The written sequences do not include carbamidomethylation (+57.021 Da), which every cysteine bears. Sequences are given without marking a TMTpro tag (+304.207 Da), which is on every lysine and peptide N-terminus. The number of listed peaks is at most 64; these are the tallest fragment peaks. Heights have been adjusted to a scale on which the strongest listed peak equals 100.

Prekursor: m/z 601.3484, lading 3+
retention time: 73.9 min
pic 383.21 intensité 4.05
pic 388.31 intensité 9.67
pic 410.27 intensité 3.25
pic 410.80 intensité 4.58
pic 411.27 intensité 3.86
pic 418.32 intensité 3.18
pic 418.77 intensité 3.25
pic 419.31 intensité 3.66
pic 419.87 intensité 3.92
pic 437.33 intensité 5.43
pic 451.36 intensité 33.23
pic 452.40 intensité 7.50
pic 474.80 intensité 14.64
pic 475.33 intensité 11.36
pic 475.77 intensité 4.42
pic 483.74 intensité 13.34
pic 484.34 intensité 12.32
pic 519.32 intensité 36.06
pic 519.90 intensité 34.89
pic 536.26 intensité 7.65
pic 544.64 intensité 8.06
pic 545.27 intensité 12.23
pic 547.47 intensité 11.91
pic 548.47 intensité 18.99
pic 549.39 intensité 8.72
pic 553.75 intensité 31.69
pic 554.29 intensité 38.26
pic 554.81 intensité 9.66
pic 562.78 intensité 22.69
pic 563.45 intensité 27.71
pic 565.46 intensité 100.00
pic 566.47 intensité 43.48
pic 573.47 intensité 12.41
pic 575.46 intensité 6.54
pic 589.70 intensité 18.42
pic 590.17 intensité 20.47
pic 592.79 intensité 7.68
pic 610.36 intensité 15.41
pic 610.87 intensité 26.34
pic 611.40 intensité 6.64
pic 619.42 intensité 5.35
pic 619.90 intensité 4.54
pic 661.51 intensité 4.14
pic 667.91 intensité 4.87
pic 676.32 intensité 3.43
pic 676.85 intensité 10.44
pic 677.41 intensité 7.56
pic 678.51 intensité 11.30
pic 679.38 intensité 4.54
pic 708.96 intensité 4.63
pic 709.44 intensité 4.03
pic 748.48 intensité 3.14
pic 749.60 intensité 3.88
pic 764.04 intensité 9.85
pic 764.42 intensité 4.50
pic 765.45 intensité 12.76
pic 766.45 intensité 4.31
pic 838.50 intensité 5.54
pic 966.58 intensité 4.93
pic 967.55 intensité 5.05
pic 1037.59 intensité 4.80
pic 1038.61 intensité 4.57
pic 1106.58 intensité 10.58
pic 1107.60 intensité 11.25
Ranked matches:
* LFDGTQASLNK, 0.99
Elemental formula: C68[13C]14H134N16[15N]4O24 | Theoretical neutral mass: 1801.0231 Da | Precursor error: +0.2 ppm | Protein match: Glycosyl hydrolase (KY5_7052c, A0A291QJS6) | Position in protein: 533-543 | Taxon: Streptomyces formicae | Precursor neutral mass: 1801.023 Da | Order taken from the database: F2-T5, L9-N10
Peak annotations: b1 (418.32), y5^2+ (418.77), b5^2+ (419.87), y1 (451.36), y1 isotope (452.40), b6^2+ (483.74), b7^2+ (519.32), b2-H2O or y2-H2O (547.47), b8-H2O^2+ (553.75), b8^2+ (562.78), y2 or b2 (565.46), b9-H2O^2+ or y9-H2O^2+ (610.36), y3-NH3 (661.51), b10^2+ (676.85), y3 (678.51), y3 isotope (679.38), a4 (709.44), y4-NH3 (748.48), y4 (765.45), y4 isotope (766.45), b5 (838.50), b6 (966.58), b7 (1037.59), b8-H2O (1106.58), b8-NH3 (1107.60)

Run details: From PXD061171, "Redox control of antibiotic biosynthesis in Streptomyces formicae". The sample analysed here came from Streptomyces formicae. Conditions of this sample: material: whole-cell biomass; medium: SFM agar; time: 5 days growth. Digest: trypsin. Spectra were recorded on Orbitrap Eclipse using CID fragmentation. Fragment masses are of low resolution, good to about 0.5 m/z.